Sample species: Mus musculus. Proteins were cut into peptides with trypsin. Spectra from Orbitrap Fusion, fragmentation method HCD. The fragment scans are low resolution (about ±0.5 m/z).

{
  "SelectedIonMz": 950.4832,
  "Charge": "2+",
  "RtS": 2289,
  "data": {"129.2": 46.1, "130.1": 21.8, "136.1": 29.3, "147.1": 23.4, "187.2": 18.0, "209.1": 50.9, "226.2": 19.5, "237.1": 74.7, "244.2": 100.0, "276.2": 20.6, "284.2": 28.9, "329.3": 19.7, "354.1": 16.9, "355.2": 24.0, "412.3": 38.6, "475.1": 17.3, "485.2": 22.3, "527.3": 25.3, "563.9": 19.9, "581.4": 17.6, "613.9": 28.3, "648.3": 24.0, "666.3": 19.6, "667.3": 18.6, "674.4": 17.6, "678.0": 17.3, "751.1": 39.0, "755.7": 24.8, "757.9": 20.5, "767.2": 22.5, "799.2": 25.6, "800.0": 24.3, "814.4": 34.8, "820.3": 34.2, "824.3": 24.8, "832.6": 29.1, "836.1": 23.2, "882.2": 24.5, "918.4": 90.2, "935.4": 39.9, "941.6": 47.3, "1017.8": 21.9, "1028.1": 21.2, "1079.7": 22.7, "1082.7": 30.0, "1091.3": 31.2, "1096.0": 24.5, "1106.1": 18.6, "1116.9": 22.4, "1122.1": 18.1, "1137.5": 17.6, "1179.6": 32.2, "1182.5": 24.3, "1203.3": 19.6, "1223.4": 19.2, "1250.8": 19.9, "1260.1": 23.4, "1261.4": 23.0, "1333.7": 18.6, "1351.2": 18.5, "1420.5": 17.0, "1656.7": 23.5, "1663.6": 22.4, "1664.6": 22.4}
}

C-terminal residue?
K (lysine).

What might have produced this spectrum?
HVWASKEELGDYLQPK 99%

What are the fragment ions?
* 129.2 = y1-H2O
* 136.1 = imm. Y
* 147.1 = y1
* 209.1 = a2
* 226.2 = y2-H2O
* 237.1 = b2
* 244.2 = y2
* 354.1 = y3-H2O
* 355.2 = y3-NH3
* 485.2 = y4
* 581.4 = b5
* 648.3 = y5
* 820.3 = y7
* 832.6 = y14²⁺
* 882.2 = y15²⁺
* 941.6 = parent-H2O²⁺
* 1137.5 = b10
* 1656.7 = b14
* 1663.6 = y14
* 1664.6 = y14 13C